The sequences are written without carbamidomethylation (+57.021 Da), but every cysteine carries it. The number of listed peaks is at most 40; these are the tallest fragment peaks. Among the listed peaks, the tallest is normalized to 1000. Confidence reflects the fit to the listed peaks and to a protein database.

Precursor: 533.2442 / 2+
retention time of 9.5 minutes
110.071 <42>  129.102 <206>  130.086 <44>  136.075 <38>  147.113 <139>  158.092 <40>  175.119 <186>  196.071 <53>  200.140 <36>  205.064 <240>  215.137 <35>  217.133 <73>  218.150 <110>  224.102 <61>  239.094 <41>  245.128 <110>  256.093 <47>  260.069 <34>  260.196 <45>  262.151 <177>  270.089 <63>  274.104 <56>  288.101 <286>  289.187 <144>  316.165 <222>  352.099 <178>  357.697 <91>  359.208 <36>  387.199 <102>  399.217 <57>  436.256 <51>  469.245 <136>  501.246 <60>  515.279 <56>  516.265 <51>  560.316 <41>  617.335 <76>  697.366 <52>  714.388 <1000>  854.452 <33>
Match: M[Oxidation]GM[Oxidation]PGGNTIR, 99%
Modifications: oxidation on M1 and oxidation on M3 | Calculated mass: 1064.4743 Da | Precursor error: -0.4 ppm | Share of listed intensity explained: 51% | Cleavages seen: 5 of 9 | Measured neutral mass: 1064.474 Da | Residues the ladder does not order: M1-G2, G6-I9
Fragment annotation: y(1) +R at 175.119; y(5) at 560.316; y(6) +G at 617.335; y(7) +P at 714.388; y(7)²⁺ at 357.697; b(2) +M[Oxidation]G at 205.064; b(3) +M[Oxidation] at 352.099; y(1)-NH3 at 158.092; y(7)-NH3 at 697.366; y(9)-CH4SO at 854.452; b(3)-CH4SO at 288.101; precursor-CH4SO²⁺ at 501.246; TI internal at 215.137

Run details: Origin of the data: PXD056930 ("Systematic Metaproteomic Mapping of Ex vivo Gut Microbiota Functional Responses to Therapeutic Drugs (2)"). Proteins were digested with trypsin. Setup: Orbitrap Exploris 480, HCD.